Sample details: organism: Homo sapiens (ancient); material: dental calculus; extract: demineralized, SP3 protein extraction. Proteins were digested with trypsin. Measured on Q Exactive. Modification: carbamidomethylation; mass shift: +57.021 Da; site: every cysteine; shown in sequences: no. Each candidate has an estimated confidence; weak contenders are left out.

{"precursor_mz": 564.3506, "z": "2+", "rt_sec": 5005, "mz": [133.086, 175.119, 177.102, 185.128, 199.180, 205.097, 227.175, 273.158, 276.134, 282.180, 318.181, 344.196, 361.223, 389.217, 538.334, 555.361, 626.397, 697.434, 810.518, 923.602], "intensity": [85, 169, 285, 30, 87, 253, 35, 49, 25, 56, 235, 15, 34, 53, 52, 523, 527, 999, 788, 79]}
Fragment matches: y1 175.12, a2 177.10, LA internal 185.13, IL-CO internal 199.18, b2 205.10, IL internal 227.18, APL internal 282.18, b3 318.18, y5-NH3 538.33, y5 555.36, y6 626.40, y7 697.43, y8 810.52, y9 923.60
Sequence: GFILAAPLAVR, 0.99
Explained intensity: 94%
Bonds covered: 6 of 10